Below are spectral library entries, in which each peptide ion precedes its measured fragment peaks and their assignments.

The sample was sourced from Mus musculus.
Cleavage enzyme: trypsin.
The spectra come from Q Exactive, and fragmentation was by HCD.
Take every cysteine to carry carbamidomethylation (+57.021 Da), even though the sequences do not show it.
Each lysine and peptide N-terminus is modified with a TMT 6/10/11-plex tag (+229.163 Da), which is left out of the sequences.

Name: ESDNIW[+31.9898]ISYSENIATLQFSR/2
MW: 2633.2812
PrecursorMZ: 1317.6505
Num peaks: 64
116.071 3
120.081 6 imm F
136.076 6 imm Y
146.060 6
158.092 7 y1-NH3+
173.150 3
174.055 9
175.119 15 y1+
176.160 4
186.153 5
187.144 3
188.160 8
200.140 4 NI-CO internal
202.050 4
217.082 4 SE internal
223.108 3
228.135 3 NI internal
230.170 62 whole tag
242.150 5 LQ internal
245.124 4 y2-NH3+
262.151 6 y2+
268.166 4
331.126 3 SEN internal
331.218 26 a1+
332.160 3 IW[+31.9898] internal
359.213 40 b1+
392.193 4 y3-NH3+
409.219 6 y3+
418.250 8 a2+
446.245 14 b2+
463.272 6
464.253 4
489.287 7
537.278 8 y4+
543.262 7 b3-H2O+
560.273 4
561.272 100 b3+
647.319 7 a4+
650.362 5 y5+
658.287 5 b4-NH3+
675.315 52 b4+
751.410 8 y6+
760.404 16 a5+
787.413 3
788.398 18 b5+
805.426 17 y7-NH3+
822.448 8 y7+
935.529 3 y8+
978.474 9 a6+
1006.468 25 b6+
1049.574 8 y9+
1091.559 5 a7+
1119.555 7 b7+
1188.579 3 b8-H2O+
1189.576 3 b8-H2O+ iso1
1206.587 4 b8+
1265.655 5 y11+
1309.140 3 p-NH3++
1428.706 4 y12+
1515.743 8 y13+
1516.747 10 y13+ iso1
1628.830 3 y14+
1829.876 4 y15-NH3+
1830.872 7 y15-NH3+ iso1
Probability: 90%